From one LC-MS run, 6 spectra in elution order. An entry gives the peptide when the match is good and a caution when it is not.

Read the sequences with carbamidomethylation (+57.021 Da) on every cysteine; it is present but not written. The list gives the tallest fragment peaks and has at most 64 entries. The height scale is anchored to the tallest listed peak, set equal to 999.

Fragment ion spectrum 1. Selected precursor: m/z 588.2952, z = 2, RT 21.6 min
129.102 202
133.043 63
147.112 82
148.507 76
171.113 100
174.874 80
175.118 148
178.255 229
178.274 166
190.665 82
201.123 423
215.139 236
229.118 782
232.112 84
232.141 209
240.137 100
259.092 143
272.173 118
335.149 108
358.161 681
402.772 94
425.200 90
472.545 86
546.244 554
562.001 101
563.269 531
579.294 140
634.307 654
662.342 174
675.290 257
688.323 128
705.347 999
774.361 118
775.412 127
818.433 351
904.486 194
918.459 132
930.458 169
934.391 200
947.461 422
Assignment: VEEIAAGK[+43.0058]CR
How sure: 0.90
Modified residues: carbamylation on K8 | Precursor mass error: -0.5 ppm | Share of listed intensity explained: 65% | Cleavages seen: 7 of 9 | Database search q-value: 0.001 | Protein's organism: Mus musculus | Neutral mass: 1174.576 Da | Residues whose order the peaks leave open: V1-E2, G7-K8
Peak assignments: imm C(cam) 133.043, y(1) 175.118, a(2) 201.123, b(2) 229.118, EE internal 259.092, y(2) 335.149, b(3) 358.161, y(4)-NH3 546.244, y(4) 563.269, p-H2O++ 579.294, y(5) 634.307, y(6)-NH3 688.323, y(6) 705.347, y(7) 818.433, y(8)-NH3 930.458, y(8) 947.461

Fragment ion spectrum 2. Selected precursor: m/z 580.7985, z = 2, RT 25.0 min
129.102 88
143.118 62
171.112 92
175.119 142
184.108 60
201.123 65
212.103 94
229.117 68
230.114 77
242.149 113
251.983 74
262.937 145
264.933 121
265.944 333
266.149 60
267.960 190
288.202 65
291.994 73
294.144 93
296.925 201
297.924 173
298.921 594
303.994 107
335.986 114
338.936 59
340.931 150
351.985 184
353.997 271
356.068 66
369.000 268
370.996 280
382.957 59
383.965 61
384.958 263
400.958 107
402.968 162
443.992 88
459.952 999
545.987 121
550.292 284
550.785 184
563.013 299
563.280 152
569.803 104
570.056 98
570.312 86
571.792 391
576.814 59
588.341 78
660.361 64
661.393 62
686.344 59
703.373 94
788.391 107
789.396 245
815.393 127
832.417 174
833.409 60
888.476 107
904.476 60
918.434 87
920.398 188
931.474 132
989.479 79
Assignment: QTVEDEK[+43.0058]LR
How sure: 0.40
Other candidates: another sequence or form 0.60
Neutral mass: 1159.582 Da
Peak assignments: y(1) 175.119, b(2)-H2O 212.103, b(2) 230.114, y(2) 288.202, p-H2O++ 571.792, y(4) 588.341, y(5)-NH3 686.344, y(5) 703.373, y(6)-NH3 815.393, y(6) 832.417, y(7) 931.474

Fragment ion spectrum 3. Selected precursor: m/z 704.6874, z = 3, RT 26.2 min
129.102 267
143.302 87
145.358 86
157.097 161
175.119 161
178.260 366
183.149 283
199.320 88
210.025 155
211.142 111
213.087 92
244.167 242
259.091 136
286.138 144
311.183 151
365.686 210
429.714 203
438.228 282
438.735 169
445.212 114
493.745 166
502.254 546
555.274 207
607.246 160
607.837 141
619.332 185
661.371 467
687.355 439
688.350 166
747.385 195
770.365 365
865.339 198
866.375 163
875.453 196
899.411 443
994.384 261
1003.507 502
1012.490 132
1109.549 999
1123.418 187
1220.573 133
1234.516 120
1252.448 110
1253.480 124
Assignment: GPRPPNQQQPIEGSD[-18.0106]GVEPK
How sure: 0.20
Other candidates: GPRPPNQQQPIEGSDGVE[-18.0106]PK 0.10; GPRPPNQQQPIEGS[-18.0106]DGVEPK 0.10; another sequence or form 0.60
Too few site-determining ions to place the modification firmly.
Neutral mass: 2111.040 Da
Peak assignments for the leading candidate: y(1)-H2O 129.102, GV internal 157.097, y(2) 244.167, GVE internal 286.138, b(3) 311.183, b(7)-NH3++ 365.686, b(8)-NH3++ 429.714, b(8)++ 438.228, b(9)-NH3++ 493.745, b(9)++ 502.254, y(11)++ 555.274, b(6) 619.332, b(7) 747.385, y(8) 770.365, b(8) 875.453, y(9) 899.411, b(9) 1003.507, y(10) 1012.490, y(11) 1109.549, y(12)-NH3 1220.573

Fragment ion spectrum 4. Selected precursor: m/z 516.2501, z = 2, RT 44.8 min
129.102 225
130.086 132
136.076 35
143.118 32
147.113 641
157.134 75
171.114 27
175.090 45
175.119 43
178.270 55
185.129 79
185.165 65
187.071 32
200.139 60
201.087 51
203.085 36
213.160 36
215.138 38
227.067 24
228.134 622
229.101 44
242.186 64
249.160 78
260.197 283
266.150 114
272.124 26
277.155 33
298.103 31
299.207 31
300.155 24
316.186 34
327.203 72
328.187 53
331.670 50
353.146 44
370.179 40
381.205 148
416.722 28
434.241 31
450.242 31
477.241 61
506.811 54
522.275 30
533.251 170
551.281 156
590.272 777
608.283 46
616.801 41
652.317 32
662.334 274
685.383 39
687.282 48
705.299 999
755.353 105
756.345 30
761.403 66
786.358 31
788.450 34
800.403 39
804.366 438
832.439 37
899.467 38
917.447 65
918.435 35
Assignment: [+43.0058]-ALVDGPCTR
How sure: 0.80
Other candidates: another sequence or form 0.20
Neutral mass: 1030.486 Da
Peak assignments: y(1) 175.119, LV-CO internal 185.165, a(2) 200.139, LV internal 213.160, b(2) 228.134, VDG internal 272.124, a(3) 299.207, b(3) 327.203, LVD internal 328.187, y(4) 533.251, y(5) 590.272, y(6)-H2O 687.282, y(6) 705.299, y(7)-H2O 786.358, y(7) 804.366, y(8) 917.447

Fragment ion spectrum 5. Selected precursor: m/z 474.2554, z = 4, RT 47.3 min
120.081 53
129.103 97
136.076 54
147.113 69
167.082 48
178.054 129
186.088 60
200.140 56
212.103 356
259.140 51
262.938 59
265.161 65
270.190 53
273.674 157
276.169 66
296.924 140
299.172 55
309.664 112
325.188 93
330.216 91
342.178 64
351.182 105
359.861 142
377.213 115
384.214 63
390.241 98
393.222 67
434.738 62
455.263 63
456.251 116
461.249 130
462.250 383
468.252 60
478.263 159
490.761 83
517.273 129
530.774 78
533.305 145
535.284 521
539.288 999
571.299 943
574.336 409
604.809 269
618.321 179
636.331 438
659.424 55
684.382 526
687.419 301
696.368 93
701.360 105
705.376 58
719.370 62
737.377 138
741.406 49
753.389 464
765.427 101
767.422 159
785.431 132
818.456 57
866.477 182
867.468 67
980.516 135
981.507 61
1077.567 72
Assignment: not identified
Neutral mass: 1892.992 Da

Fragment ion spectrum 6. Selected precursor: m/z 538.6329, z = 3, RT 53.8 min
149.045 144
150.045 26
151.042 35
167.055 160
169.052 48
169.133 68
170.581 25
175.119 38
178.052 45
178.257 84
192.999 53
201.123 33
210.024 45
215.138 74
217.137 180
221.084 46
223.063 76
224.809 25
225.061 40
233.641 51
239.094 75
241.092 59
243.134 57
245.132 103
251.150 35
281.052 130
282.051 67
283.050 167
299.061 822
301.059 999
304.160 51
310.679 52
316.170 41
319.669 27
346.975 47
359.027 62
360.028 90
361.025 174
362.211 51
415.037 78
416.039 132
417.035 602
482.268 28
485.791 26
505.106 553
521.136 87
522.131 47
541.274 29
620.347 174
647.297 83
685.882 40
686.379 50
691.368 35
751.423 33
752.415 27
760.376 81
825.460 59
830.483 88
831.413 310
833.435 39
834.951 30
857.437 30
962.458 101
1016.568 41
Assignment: IEPEKWPIPGPPPR isolated at M+1
How sure: 0.55
Other candidates: another sequence or form 0.45
Neutral mass: 1612.877 Da (M+1 peak)
Peak assignments: y(1) 175.119, a(2) 215.138, y(4)++ 233.641, b(2) 243.134, y(6)++ 310.679, y(6) 620.347, y(12)++ 685.882, y(12)++ 13C 686.379, y(8) 830.483, y(9) 1016.568

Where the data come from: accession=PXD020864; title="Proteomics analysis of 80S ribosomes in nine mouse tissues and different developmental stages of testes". Sample origin: Mus musculus. The study profiles the protein composition of 80S monosomes purified from nine adult mouse tissues to look for tissue-specific ribosome heterogeneity. It also profiles testes at 1, 2, 3 and 4 weeks after birth to follow ribosome composition during testis development. Sample conditions: material: testis; time: 4 weeks postnatal; extract: 80S ribosome (monosome) proteins. Digestion of the proteins employed trypsin. Instrument = Orbitrap Fusion Lumos; fragmentation = HCD.